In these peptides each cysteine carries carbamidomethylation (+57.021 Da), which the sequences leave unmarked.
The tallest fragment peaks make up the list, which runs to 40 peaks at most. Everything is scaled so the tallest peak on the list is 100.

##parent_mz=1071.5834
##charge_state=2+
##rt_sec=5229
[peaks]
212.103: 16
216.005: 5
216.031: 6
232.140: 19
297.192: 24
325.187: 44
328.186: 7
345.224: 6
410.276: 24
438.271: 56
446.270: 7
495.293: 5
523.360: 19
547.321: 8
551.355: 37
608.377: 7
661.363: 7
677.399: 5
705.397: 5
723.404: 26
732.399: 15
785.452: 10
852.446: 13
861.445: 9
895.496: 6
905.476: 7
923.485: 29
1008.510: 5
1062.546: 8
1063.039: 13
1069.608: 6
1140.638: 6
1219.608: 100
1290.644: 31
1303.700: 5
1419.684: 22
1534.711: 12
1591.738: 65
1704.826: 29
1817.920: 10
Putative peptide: LDVLVNNAYAGVQPILNNSK (prob. 90%)
Modifications: none
Elemental formula: C95H156N26O30
Matched intensity: 6%
Backbone bonds with an ion: 5 of 19
Observed mass: 2141.152 Da
Order not fixed by the main ion series: L1-V3, L4-A8, G11-Q13, P14-K20
What each peak is: 328.186 b3; 785.452 y7; 895.496 y8-H2O; 1069.608 y10; 1140.638 y11; 1303.700 y12
Likely co-fragmented peptide: PGGLLLGDEAPNFEANTTIGR (2+), giving 212.103 b3; 232.140 y2; 325.187 b4; 345.224 y3; 438.271 b5; 446.270 y4; 547.321 y5; 551.355 b6; 608.377 b7; 661.363 y6; 723.404 b8; 732.399 y7; 852.446 b9; 861.445 y8; 923.485 b10; 1008.510 y9; 1219.608 y11; 1290.644 y12; 1419.684 y13; 1534.711 y14; 1591.738 y15; 1704.826 y16

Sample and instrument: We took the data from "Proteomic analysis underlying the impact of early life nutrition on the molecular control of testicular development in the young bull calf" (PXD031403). Source organism: Bos taurus. Proteins were digested with trypsin. Acquired on Q Exactive with HCD.